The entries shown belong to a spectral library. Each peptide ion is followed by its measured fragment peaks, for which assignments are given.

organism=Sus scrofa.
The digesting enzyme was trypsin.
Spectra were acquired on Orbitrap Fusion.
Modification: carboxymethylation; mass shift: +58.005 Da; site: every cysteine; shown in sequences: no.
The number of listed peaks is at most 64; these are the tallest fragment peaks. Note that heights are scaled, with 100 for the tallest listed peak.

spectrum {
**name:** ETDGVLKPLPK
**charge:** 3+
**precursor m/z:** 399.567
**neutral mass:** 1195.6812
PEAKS
	mz[110.071]=9.5
	mz[111.044]=9.8
	mz[120.080]=10.8
	mz[129.054]=6.5
	mz[129.102]=59.3 [y1-H2O+]
	mz[130.086]=7.2 [y1-NH3+]
	mz[136.075]=10.1
	mz[140.070]=25.8
	mz[143.117]=4.8
	mz[144.101]=20.7
	mz[147.112]=12.6 [y1+]
	mz[157.097]=4.2
	mz[157.133]=15.8
	mz[173.459]=13.5
	mz[173.471]=100.0
	mz[173.506]=11.6
	mz[175.119]=15.5
	mz[183.149]=5.0
	mz[185.092]=19.5
	mz[185.128]=5.5
	mz[185.165]=10.6
	mz[195.076]=13.5
	mz[199.181]=3.9
	mz[207.112]=4.9
	mz[213.087]=7.8 [b2-H2O+]
	mz[213.160]=4.6
	mz[217.082]=3.9
	mz[226.155]=9.9 [y2-H2O+]
	mz[227.655]=6.8 [y4++]
	mz[229.155]=51.4
	mz[242.186]=10.0
	mz[244.166]=57.8 [y2+]
	mz[272.124]=9.1 [DGV internal]
	mz[288.202]=5.1
	mz[328.114]=3.9 [b3-H2O+]
	mz[339.240]=6.5 [y3-H2O+]
	mz[348.245]=5.8 [y6++]
	mz[357.251]=3.7 [y3+]
	mz[367.127]=4.1
	mz[367.235]=5.2
	mz[385.136]=13.0 [b4-H2O+]
	mz[426.291]=19.0 [y8++]
	mz[435.706]=4.3
	mz[438.201]=7.5
	mz[454.303]=32.5 [y4+]
	mz[456.210]=8.9
	mz[483.803]=18.3 [y9++]
	mz[502.275]=17.5
	mz[513.254]=8.2
	mz[520.274]=4.7
	mz[565.312]=5.1
	mz[569.307]=3.7
	mz[570.307]=10.3
	mz[582.309]=3.9
	mz[582.401]=10.0 [y5+]
	mz[586.366]=7.7
	mz[608.414]=3.8
	mz[615.358]=23.2
	mz[628.283]=4.6
	mz[689.361]=5.9
	mz[695.483]=19.0 [y6+]
	mz[723.447]=5.8
	mz[757.326]=11.5
	mz[870.408]=4.9
}
Reliability: confident

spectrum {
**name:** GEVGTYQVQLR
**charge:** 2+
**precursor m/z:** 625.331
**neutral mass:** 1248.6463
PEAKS
	mz[120.081]=5.2
	mz[129.102]=20.1
	mz[130.086]=7.6
	mz[130.097]=4.5
	mz[136.076]=9.3 [immonium Y]
	mz[143.118]=5.3
	mz[147.113]=8.1
	mz[159.077]=6.9 [a2+]
	mz[173.459]=17.6
	mz[173.496]=100.0
	mz[173.507]=18.1
	mz[175.118]=15.9 [y1+]
	mz[187.071]=19.2 [b2+]
	mz[197.127]=6.6
	mz[201.124]=7.8
	mz[216.099]=10.0
	mz[234.147]=4.4
	mz[240.136]=4.6
	mz[258.146]=7.3 [a3+]
	mz[272.172]=5.2
	mz[288.204]=5.7 [y2+]
	mz[339.669]=4.5
	mz[416.263]=8.0 [y3+]
	mz[423.180]=4.7
	mz[460.232]=4.4
	mz[477.788]=6.2
	mz[480.225]=6.6
	mz[480.301]=5.6
	mz[500.184]=5.5
	mz[505.256]=6.2
	mz[507.271]=5.4
	mz[509.190]=6.1
	mz[515.330]=13.2 [y4+]
	mz[523.295]=13.0 [y9-H2O++]
	mz[552.239]=5.2
	mz[552.705]=29.5
	mz[561.240]=8.9
	mz[561.711]=27.2
	mz[585.323]=5.9
	mz[589.962]=8.4
	mz[590.295]=6.9
	mz[601.752]=6.2
	mz[607.747]=24.0
	mz[608.239]=12.6
	mz[610.756]=6.8
	mz[615.730]=5.8
	mz[616.754]=87.0
	mz[619.996]=5.8
	mz[643.391]=16.1 [y5+]
	mz[664.372]=5.3
	mz[715.341]=10.1
	mz[715.845]=16.0
	mz[745.385]=5.2
	mz[793.471]=17.2
	mz[796.422]=8.3
	mz[797.418]=13.1
	mz[806.453]=24.3 [y6+]
	mz[907.499]=13.9 [y7+]
	mz[919.464]=11.9
	mz[947.508]=7.2
	mz[964.523]=46.0 [y8+]
	mz[983.455]=7.1
	mz[1063.589]=7.5 [y9+]
	mz[1104.389]=6.2
}
Reliability: confident

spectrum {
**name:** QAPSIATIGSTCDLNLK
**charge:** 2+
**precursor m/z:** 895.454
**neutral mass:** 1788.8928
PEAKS
	mz[154.098]=7.1
	mz[155.081]=8.9
	mz[159.092]=7.0
	mz[172.108]=10.9 [a2+]
	mz[173.461]=12.4
	mz[173.508]=7.0
	mz[173.516]=9.7
	mz[175.119]=6.0
	mz[182.092]=8.7 [b2-H2O+]
	mz[185.092]=11.6 [PS internal]
	mz[200.104]=11.6 [b2+]
	mz[223.108]=6.7
	mz[280.167]=11.0 [PSI-H2O internal]
	mz[284.141]=7.6
	mz[298.177]=9.6 [PSI internal]
	mz[314.207]=7.2
	mz[349.152]=6.9
	mz[355.178]=15.8
	mz[366.178]=5.9 [b4-H2O+]
	mz[367.163]=6.8 [b4-NH3+]
	mz[369.215]=13.8 [APSI internal]
	mz[374.240]=11.0 [y3+]
	mz[380.146]=7.0
	mz[434.241]=9.5
	mz[440.261]=6.7
	mz[452.253]=19.2
	mz[462.238]=15.3
	mz[468.264]=8.6
	mz[470.264]=9.2 [PSIAT internal]
	mz[479.262]=9.2 [b5-H2O+]
	mz[480.252]=12.8
	mz[487.325]=10.7 [y4+]
	mz[551.286]=10.5 [b6-NH3+]
	mz[565.334]=8.3
	mz[634.323]=9.6
	mz[639.291]=9.4
	mz[649.842]=14.7
	mz[763.368]=7.9 [y6+]
	mz[787.404]=10.4
	mz[795.906]=24.9 [y15++]
	mz[796.408]=32.6 [y15++ isotope]
	mz[860.888]=9.9
	mz[864.412]=12.1 [y7+]
	mz[886.449]=27.3 [parent-H2O++]
	mz[886.951]=50.1 [parent-H2O++ isotope]
	mz[939.400]=15.6
	mz[951.445]=19.2 [y8+]
	mz[1008.466]=100.0 [y9+]
	mz[1068.442]=13.2
	mz[1121.551]=31.9 [y10+]
	mz[1196.500]=18.7
	mz[1222.599]=49.4 [y11+]
	mz[1275.607]=6.5
	mz[1293.636]=54.2 [y12+]
	mz[1297.672]=6.5
	mz[1298.673]=18.9
	mz[1307.535]=6.6
	mz[1324.555]=30.0
	mz[1406.720]=6.5 [y13+]
	mz[1437.641]=17.0
	mz[1494.771]=7.1
	mz[1590.806]=23.2 [y15+]
	mz[1591.806]=32.5 [y15+ isotope]
	mz[1623.710]=6.3
}
Reliability: confident